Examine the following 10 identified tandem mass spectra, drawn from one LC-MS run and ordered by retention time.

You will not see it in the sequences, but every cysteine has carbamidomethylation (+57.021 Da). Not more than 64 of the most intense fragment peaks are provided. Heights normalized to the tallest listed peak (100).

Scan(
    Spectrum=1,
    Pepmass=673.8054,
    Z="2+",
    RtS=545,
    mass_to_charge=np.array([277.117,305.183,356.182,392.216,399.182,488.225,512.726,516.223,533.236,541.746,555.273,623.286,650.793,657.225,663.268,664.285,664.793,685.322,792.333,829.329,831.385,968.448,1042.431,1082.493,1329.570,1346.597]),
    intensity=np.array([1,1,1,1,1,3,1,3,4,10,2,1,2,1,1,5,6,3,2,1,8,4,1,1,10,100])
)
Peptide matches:
  TYNHFEYSSAK (99%)
Organism: Saccharomyces cerevisiae
Ions assigned: 305.183 y(3); 392.216 y(4); 488.225 a(4); 516.223 b(4); 533.236 y(9)-NH3²⁺; 541.746 y(9)²⁺; 555.273 y(5); 623.286 y(10)²⁺; 664.793 prec-H2O²⁺; 792.333 b(6); 831.385 y(7); 968.448 y(8); 1042.431 b(8); 1082.493 y(9); 1346.597 prec

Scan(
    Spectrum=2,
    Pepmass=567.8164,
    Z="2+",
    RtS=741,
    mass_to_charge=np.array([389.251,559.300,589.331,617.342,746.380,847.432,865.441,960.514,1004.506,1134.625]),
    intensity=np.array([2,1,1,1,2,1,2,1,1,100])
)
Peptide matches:
  LREFAETLR (90%)
Organism: Saccharomyces cerevisiae
Ions assigned: 389.251 y(3); 559.300 prec-NH3²⁺; 589.331 y(5); 617.342 b(5); 746.380 b(6); 847.432 b(7); 865.441 y(7); 960.514 b(8); 1134.625 prec

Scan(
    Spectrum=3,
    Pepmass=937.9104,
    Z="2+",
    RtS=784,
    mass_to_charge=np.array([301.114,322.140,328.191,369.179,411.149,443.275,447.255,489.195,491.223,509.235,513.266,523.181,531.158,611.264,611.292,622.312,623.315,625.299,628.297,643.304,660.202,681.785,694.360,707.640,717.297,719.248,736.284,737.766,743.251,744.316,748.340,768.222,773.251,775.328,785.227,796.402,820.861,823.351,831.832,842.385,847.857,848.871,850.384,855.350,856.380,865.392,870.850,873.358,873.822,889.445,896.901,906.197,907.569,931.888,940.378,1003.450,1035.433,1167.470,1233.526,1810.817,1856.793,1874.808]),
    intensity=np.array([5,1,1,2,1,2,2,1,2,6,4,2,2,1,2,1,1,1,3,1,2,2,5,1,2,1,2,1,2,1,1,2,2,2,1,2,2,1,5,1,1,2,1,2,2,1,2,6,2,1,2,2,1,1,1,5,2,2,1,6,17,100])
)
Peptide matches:
  VIDNADDEYM[Oxidation]ALM[Oxidation]SQK (90%)
Organism: Saccharomyces cerevisiae
Ions assigned: 328.191 b(3); 491.223 y(4)-H2O; 509.235 y(4); 513.266 b(5); 611.264 b(6)-NH3; 622.312 y(5); 628.297 b(6); 681.785 y(11)²⁺; 717.297 y(12)²⁺; 831.832 y(14)²⁺; 855.350 b(8)-NH3; 1003.450 y(8); 1035.433 b(9); 1874.808 prec

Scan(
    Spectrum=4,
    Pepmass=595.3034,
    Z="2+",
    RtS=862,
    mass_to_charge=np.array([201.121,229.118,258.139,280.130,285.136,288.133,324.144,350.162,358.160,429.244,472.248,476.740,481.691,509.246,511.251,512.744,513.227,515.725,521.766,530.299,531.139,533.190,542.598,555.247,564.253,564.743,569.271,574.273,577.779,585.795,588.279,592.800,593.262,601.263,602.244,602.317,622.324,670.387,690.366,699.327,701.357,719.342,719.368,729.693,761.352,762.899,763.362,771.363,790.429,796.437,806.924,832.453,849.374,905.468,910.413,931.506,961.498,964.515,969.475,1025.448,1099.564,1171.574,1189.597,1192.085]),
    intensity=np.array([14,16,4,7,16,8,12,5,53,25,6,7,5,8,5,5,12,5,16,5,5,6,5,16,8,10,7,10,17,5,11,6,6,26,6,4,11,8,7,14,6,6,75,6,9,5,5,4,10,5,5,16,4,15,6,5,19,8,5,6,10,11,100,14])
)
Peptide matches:
  FHDLFTPNAK (90%)
Organism: Saccharomyces cerevisiae
Ions assigned: 201.121 y(2)-NH3; 285.136 b(2); 429.244 y(4); 521.766 y(9)²⁺; 530.299 y(5); 761.352 b(6); 905.468 y(8); 1189.597 prec

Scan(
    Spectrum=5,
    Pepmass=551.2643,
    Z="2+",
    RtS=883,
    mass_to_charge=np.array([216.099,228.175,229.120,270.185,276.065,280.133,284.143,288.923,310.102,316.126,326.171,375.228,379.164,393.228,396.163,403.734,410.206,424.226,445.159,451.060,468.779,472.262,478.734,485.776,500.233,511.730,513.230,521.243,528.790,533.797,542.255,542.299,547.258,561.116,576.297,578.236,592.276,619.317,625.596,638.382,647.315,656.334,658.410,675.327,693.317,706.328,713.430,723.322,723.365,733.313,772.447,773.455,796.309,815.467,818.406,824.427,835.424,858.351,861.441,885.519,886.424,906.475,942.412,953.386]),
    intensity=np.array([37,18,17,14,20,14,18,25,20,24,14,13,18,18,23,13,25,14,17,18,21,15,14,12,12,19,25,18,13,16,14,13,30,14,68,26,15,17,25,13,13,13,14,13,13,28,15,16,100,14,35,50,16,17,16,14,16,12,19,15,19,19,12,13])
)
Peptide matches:
  TNYFDLNSK (90%)
Organism: Saccharomyces cerevisiae
Ions assigned: 216.099 b(2); 379.164 b(3); 542.255 prec-H2O²⁺; 576.297 y(5); 706.328 y(6)-NH3; 723.365 y(6); 886.424 y(7)

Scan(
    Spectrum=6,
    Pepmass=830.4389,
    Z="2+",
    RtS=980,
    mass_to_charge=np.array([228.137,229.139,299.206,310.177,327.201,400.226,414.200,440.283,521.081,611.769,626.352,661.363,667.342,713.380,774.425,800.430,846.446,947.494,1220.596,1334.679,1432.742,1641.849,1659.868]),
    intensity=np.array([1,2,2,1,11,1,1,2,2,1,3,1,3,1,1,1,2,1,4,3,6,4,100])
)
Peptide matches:
  NLVIGESTWEEVKR (90%)
Organism: Saccharomyces cerevisiae
Ions assigned: 228.137 b(2); 299.206 a(3); 310.177 b(3)-NH3; 327.201 b(3); 440.283 b(4); 626.352 b(6); 667.342 y(11)²⁺; 713.380 b(7); 846.446 y(6); 947.494 y(7); 1220.596 y(10); 1432.742 y(12); 1659.868 prec

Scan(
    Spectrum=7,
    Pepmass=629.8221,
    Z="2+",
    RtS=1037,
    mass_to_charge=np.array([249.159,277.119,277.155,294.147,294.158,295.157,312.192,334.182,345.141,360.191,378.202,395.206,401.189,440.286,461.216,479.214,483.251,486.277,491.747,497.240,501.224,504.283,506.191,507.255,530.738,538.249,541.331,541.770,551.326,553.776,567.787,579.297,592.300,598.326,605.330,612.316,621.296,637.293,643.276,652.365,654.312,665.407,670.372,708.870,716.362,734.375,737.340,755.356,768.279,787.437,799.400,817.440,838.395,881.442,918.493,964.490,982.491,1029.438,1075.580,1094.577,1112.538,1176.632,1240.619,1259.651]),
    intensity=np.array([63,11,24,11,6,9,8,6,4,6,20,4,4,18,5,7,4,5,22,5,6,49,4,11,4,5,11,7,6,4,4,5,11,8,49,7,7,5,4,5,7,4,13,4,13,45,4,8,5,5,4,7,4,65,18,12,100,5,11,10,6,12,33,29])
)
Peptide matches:
  YITFETPIM[Oxidation]K (99%)
Organism: Saccharomyces cerevisiae
Ions assigned: 249.159 a(2); 277.119 y(2)-NH3; 277.155 b(2); 294.147 y(2); 312.192 int(TPI); 360.191 b(3)-H2O; 378.202 b(3); 440.286 y(4)-CH4SO; 479.214 int(TFET); 486.277 y(4)-H2O; 491.747 y(8)²⁺; 504.283 y(4); 507.255 b(4)-H2O; 541.331 y(5)-CH4SO; 605.330 y(5); 654.312 b(5); 670.372 y(6)-CH4SO; 716.362 y(6)-H2O; 734.375 y(6); 737.340 b(6)-H2O; 755.356 b(6); 817.440 y(7)-CH4SO; 881.442 y(7); 918.493 y(8)-CH4SO; 964.490 y(8)-H2O; 982.491 y(8); 1112.538 b(9)

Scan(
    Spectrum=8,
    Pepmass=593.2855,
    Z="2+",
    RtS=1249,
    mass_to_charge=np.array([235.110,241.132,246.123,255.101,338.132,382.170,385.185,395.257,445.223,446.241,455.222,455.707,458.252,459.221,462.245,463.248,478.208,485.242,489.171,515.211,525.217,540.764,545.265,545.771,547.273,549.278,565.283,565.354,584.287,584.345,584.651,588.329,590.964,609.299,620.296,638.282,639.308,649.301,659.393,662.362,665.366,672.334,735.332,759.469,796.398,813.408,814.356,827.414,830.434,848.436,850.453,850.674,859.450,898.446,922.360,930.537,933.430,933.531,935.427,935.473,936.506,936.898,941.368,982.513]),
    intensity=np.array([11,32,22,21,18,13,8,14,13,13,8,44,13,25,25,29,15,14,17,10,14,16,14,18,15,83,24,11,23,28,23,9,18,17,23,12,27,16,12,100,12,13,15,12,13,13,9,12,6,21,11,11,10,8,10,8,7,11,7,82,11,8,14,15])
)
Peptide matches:
  SYSWLSWTR (99%)
Organism: Saccharomyces cerevisiae
Ions assigned: 338.132 b(3); 445.223 y(3)-NH3; 462.245 y(3); 540.764 y(8)-H2O²⁺; 549.278 y(4); 584.287 prec-H2O²⁺; 662.362 y(5); 830.434 y(6)-H2O; 848.436 y(6); 935.473 y(7)

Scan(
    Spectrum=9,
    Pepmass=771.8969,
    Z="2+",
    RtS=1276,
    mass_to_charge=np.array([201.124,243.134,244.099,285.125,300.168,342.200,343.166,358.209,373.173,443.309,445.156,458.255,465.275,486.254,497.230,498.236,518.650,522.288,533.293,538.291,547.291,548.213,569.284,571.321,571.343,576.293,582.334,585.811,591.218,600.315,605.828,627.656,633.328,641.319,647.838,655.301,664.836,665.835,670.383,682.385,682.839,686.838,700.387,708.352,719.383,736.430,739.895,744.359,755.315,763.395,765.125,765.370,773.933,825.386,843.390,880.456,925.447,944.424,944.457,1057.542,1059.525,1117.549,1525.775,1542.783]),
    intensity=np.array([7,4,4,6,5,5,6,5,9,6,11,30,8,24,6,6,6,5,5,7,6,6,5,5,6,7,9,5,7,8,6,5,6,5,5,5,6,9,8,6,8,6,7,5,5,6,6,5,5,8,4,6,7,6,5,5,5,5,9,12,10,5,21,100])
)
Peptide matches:
  LGSDILTSFTM[Oxidation]VSR (90%)
Organism: Saccharomyces cerevisiae
Ions assigned: 373.173 b(4); 486.254 b(5); 585.811 y(10)²⁺; 682.385 b(7)-H2O; 686.838 y(12)²⁺; 700.387 b(7); 739.895 prec-CH4SO²⁺; 763.395 prec-NH3²⁺; 825.386 y(7)-H2O; 843.390 y(7); 880.456 y(8)-CH4SO; 944.457 y(8); 1057.542 y(9); 1542.783 prec

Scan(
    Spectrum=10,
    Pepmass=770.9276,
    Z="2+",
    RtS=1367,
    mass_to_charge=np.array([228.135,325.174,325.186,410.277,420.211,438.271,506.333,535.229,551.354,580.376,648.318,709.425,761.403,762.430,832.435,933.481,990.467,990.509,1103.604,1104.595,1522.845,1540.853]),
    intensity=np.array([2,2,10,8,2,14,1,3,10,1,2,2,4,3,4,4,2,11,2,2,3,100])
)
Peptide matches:
  PLNIIGTALLDGTDK (99%)
Organism: Saccharomyces cerevisiae
Ions assigned: 325.186 b(3); 410.277 a(4); 420.211 y(4); 438.271 b(4); 535.229 y(5); 551.354 b(5); 648.318 y(6); 709.425 b(7); 761.403 y(7); 762.430 prec-NH3²⁺; 832.435 y(8); 933.481 y(9); 990.509 y(10); 1103.604 y(11); 1540.853 prec

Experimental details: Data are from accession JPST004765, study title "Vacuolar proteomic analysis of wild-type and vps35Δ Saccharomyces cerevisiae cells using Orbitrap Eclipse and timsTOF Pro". Organism: Saccharomyces cerevisiae. Sample details: strain: BY4741; material: isolated vacuoles; genotype: wild type; time: stationary phase. The proteins had been digested by trypsin.